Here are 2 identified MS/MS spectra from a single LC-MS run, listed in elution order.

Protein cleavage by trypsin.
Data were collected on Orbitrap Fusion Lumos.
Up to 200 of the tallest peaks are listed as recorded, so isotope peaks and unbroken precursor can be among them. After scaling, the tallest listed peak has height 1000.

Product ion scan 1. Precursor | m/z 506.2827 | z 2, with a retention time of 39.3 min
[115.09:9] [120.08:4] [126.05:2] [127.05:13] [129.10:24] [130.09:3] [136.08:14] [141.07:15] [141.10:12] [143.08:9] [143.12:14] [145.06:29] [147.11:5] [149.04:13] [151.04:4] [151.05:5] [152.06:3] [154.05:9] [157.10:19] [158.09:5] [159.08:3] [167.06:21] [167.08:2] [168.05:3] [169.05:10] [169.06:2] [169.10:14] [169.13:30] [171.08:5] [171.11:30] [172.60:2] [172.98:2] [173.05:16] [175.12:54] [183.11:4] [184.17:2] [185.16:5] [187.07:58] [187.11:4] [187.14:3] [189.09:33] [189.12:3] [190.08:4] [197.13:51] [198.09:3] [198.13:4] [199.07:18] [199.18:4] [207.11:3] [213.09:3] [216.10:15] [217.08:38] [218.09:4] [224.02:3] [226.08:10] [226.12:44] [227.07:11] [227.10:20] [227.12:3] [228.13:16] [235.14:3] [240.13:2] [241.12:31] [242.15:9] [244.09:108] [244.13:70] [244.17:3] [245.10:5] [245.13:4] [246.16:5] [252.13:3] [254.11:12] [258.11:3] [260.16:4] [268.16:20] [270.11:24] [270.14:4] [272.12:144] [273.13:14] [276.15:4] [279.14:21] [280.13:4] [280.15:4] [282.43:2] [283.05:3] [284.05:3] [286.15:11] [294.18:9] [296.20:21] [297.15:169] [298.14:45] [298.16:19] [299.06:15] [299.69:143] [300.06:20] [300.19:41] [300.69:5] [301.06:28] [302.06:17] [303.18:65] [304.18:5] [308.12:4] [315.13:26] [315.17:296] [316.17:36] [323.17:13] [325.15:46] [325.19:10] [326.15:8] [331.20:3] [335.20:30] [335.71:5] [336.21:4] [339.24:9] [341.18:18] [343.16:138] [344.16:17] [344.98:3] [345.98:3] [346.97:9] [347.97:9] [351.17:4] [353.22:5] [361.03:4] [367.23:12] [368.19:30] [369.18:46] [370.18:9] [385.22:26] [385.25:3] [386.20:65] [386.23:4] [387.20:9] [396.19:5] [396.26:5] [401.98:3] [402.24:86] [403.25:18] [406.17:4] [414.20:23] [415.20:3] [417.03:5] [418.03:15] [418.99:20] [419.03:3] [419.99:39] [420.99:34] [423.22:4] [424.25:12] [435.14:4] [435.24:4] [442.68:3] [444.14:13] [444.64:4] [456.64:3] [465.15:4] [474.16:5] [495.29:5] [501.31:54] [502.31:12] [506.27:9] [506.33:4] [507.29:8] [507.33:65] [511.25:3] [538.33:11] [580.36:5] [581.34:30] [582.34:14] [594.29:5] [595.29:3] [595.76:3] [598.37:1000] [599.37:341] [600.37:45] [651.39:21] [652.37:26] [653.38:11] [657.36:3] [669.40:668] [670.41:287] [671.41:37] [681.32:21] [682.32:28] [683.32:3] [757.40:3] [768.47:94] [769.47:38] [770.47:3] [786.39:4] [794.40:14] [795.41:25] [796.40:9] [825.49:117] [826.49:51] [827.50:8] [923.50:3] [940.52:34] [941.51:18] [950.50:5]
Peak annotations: 175.12 is y1, 246.16 is y2, 303.18 is y3, 402.24 is y4, 501.31 is y5, 598.37 is y6, 299.69 is y6++, 669.40 is y7, 335.20 is y7++, 768.47 is y8, 825.49 is y9, 940.52 is y10, 187.07 is b2, 244.09 is b3, 343.16 is b4, 414.20 is b5, 511.25 is b6, 158.09 is y1-NH3, 286.15 is y3-NH3, 385.22 is y4-NH3, 581.34 is y6-NH3, 652.37 is y7-NH3, 923.50 is y10-NH3, 169.06 is b2-H2O, 226.08 is b3-H2O, 325.15 is b4-H2O, 396.19 is b5-H2O, 159.08 is a2, 216.10 is a3, 315.17 is a4, 386.20 is a5, 129.10 is internal GV-CO, 141.10 is internal AP-CO, 143.12 is internal VA-CO, 145.06 is internal DG-CO, 157.10 is internal GV, 169.10 is internal AP, 169.13 is internal PV-CO, 171.11 is internal VA, 173.05 is internal DG, 197.13 is internal PV, 228.13 is internal GVA, 268.16 is internal VAP, 272.12 is internal DGV, 296.20 is internal PVV, 325.19 is internal GVAP, 353.22 is internal PVVG, 367.23 is internal VAPV, 424.25 is internal PVVGA, 198.13 is internal PV isotope, 245.10 is b3 isotope, 273.13 is internal DGV isotope, 300.19 is y6++ isotope, 300.69 is y6++ 2nd isotope, 304.18 is y3 isotope, 316.17 is a4 isotope, 326.15 is b4-H2O isotope, 335.71 is y7++ isotope, 336.21 is y7++ 2nd isotope, 344.16 is b4 isotope, 386.23 is y4-NH3 isotope, 387.20 is a5 isotope, 403.25 is y4 isotope, 415.20 is b5 isotope, 502.31 is y5 isotope, 582.34 is y6-NH3 isotope, 599.37 is y6 isotope, 600.37 is y6 2nd isotope, 653.38 is y7-NH3 isotope, 670.41 is y7 isotope, 671.41 is y7 2nd isotope, 769.47 is y8 isotope, 770.47 is y8 2nd isotope, 826.49 is y9 isotope, 827.50 is y9 2nd isotope, 941.51 is y10 isotope
Sequences that fit:
* ADGVAPVVGAR	secure
Another precursor seems to contribute: SELSGNFEK [z=2] - 147.11 is y1, 217.08 is b2, 276.15 is y2, 423.22 is y3, 594.29 is y5, 681.32 is y6, 794.40 is y7

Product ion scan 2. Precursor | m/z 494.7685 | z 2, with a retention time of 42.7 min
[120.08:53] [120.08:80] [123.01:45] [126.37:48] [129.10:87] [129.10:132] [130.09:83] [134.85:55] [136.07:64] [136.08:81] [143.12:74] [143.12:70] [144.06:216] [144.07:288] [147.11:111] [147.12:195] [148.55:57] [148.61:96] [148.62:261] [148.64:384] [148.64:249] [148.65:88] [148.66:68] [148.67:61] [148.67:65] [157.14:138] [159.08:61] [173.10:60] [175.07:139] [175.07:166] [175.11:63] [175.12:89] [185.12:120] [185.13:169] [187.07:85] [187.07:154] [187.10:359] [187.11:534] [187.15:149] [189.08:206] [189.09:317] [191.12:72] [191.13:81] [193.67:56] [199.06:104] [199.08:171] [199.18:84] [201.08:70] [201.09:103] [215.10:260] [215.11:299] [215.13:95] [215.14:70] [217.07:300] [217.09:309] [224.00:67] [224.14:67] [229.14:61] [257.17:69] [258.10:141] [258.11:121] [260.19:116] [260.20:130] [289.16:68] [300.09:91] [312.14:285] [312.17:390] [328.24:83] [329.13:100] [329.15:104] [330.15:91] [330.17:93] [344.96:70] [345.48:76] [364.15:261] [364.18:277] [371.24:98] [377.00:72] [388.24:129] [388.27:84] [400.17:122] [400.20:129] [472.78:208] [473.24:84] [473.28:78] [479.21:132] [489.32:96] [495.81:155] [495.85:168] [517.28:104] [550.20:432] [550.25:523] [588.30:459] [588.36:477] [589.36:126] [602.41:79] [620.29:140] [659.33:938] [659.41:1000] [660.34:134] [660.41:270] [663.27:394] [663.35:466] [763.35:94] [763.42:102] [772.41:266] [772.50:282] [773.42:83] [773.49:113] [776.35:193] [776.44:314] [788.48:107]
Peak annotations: 147.12 is y1, 260.20 is y2, 388.27 is y3, 217.09 is b2, 330.17 is b3, 129.10 is y1-H2O, 130.09 is y1-NH3, 371.24 is y3-NH3, 199.08 is b2-H2O, 312.17 is b3-H2O, 189.09 is a2
Sequences that fit:
* DTLAAEQLK	probable